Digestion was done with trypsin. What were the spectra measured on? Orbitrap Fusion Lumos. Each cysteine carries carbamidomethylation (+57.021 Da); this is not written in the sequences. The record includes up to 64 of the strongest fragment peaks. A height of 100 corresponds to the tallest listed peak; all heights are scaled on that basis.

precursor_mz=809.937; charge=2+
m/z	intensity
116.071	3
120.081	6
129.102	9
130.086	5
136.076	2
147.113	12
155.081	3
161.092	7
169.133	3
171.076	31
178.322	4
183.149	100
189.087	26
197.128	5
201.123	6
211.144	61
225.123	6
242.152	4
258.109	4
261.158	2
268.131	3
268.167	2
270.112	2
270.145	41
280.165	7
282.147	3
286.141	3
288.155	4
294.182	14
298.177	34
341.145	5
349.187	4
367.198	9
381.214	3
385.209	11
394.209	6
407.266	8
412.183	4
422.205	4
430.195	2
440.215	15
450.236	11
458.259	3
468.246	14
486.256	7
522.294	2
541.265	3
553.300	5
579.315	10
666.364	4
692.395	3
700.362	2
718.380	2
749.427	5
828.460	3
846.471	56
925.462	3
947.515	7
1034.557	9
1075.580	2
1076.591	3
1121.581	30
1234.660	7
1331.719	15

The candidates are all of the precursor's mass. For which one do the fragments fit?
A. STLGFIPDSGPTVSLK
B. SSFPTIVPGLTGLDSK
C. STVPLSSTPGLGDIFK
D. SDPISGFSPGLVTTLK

The answer is C. A count of matched b and y ions gives 2 for A, 1 for B, 17 for C and 1 for D.

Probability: 99%
Peak annotations: 147.113 (y1) | 294.182 (y2) | 407.266 (y3) | 522.294 (y4) | 579.315 (y5) | 692.395 (y6) | 749.427 (y7) | 846.471 (y8) | 947.515 (y9) | 1034.557 (y10) | 1121.581 (y11) | 1234.660 (y12) | 1331.719 (y13) | 666.364 (y13++) | 189.087 (b2) | 288.155 (b3) | 385.209 (b4) | 129.102 (y1-H2O) | 130.086 (y1-NH3) | 828.460 (y8-H2O) | 171.076 (b2-H2O) | 270.145 (b3-H2O) | 367.198 (b4-H2O) | 161.092 (a2) | 155.081 (int(PG)) | 169.133 (int(VP-CO)) | 183.149 (int(PL-CO)) | 197.128 (int(VP)) | 201.123 (int(TV)) | 211.144 (int(PL)) | 261.158 (int(IF)) | 268.131 (int(STP-H2O)) | 268.167 (int(PGL)) | 280.165 (int(TVP-H2O)) | 286.141 (int(STP)) | 298.177 (int(TVP)) | 440.215 (int(PGLGD)) | 486.256 (int(PLSST)) | 553.300 (int(PGLGDI)) | 120.081 (Imm-F)